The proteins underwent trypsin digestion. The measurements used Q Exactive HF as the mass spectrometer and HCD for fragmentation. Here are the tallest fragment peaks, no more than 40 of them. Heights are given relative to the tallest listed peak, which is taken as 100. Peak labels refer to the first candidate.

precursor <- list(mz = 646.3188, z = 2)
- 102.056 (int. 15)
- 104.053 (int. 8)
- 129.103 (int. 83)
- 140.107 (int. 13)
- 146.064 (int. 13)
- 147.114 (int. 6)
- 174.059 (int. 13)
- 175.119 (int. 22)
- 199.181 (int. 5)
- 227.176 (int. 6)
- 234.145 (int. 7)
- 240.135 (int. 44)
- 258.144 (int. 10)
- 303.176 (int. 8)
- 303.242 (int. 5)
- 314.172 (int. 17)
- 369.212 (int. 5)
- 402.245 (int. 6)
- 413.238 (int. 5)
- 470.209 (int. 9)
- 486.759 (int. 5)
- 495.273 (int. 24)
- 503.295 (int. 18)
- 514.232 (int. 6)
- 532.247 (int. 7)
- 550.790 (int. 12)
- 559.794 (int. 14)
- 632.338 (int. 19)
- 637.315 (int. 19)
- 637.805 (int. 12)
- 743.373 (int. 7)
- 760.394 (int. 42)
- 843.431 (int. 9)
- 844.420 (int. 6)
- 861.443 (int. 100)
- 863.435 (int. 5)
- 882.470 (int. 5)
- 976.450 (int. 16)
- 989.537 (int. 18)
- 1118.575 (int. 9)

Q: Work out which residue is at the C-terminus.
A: That is arginine (R).

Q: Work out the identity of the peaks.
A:
102.056  imm(E)
104.053  imm(M)
146.064  a1
174.059  b1
175.119  y1
240.135  internal-EK-H2O
258.144  internal-EK
303.176  y2
402.245  y3
486.759  y8-NH3²⁺
495.273  y8²⁺
503.295  y4
514.232  b4-H2O
532.247  b4
550.790  y9-H2O²⁺
559.794  y9²⁺
632.338  y5
637.315  parent-H2O²⁺
637.805  parent-NH3²⁺
743.373  y6-NH3
760.394  y6
843.431  y7-H2O
844.420  y7-NH3
861.443  y7
989.537  y8
1118.575  y9

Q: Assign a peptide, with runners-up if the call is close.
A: [Acetyl]-MEKTQETVQR
Estimated probability: 99%

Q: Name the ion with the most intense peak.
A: Ion y7 is the peak at m/z 861.443: the last 7 residues (TQETVQR), charge 1+.

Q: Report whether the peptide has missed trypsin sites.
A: 1: after K3.

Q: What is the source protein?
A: Geranylgeranyl pyrophosphate synthase (GGPS1, O95749), residues 1 to 10.

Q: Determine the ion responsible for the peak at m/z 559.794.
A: It is y9²⁺ at m/z 559.794: the last 9 residues (EKTQETVQR), charge 2+.